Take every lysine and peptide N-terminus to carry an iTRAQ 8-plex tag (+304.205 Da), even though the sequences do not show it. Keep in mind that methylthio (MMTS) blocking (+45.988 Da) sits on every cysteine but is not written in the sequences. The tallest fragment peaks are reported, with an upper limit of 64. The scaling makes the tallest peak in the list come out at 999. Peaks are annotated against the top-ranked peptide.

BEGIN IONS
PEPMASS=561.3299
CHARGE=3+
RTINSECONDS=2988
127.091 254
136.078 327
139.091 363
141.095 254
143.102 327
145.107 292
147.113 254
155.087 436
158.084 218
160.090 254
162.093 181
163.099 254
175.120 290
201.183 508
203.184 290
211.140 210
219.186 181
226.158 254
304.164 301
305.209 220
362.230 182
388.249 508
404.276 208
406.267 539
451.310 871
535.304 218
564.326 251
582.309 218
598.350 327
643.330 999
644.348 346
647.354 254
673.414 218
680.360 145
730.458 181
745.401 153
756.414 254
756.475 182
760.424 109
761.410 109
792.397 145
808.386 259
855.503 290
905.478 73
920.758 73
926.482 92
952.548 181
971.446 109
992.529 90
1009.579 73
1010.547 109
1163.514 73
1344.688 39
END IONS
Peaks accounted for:
- y1 +R, 175.120
- y2 +E, 304.164
- y5 +PLE, 643.330
- y6 +L, 756.414
- y7 +V, 855.503
- y8 +P, 952.548
- y9 +G, 1009.579
- b1 +T, 406.267
- b4 +PGI, 673.414
- y9-NH3, 992.529
Putative peptide: TPGIGPVLPLEER
Match probability: 0.99
Share of listed intensity explained: 24% | Backbone bonds with an ion: 8 of 12 | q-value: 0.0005 | From protein: FYVE, RhoGEF and PH domain-containing protein 4 (FGD4, Q96M96) | Residues: 158-170 | Taxon: Homo sapiens | Order taken from the database: P2-I4, P9-E11

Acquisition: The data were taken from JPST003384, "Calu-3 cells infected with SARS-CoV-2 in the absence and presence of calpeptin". Sample source (organism): Homo sapiens. Sample details: strain: Calu-3; material: cells. enzyme=trypsin. Spectrometer: TripleTOF 5600.